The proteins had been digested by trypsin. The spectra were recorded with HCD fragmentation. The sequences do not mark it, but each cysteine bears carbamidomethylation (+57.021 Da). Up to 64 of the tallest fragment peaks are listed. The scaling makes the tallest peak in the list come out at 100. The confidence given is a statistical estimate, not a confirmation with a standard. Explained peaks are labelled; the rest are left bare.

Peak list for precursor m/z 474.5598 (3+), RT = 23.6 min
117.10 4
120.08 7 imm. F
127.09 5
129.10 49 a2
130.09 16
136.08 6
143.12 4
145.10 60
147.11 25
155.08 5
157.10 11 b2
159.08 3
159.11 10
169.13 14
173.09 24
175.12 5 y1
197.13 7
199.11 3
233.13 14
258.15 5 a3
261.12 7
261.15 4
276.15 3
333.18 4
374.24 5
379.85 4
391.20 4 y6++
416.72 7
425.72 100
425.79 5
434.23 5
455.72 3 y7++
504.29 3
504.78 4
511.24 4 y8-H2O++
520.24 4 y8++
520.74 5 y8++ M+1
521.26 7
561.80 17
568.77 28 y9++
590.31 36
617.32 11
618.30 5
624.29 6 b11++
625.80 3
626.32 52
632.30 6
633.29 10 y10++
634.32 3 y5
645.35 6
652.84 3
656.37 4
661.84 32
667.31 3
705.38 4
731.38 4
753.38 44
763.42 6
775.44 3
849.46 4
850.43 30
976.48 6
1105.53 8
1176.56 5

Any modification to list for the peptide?
No modification to report.

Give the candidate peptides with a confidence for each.
#1 GVEPEEFDRTSR, firm, 99%
Another precursor seems to contribute: VPYSELGGK [z=2] - y1 147.11, b2 197.13, y3 261.15, y4 374.24, y6 590.31, y7 753.38, y8 850.43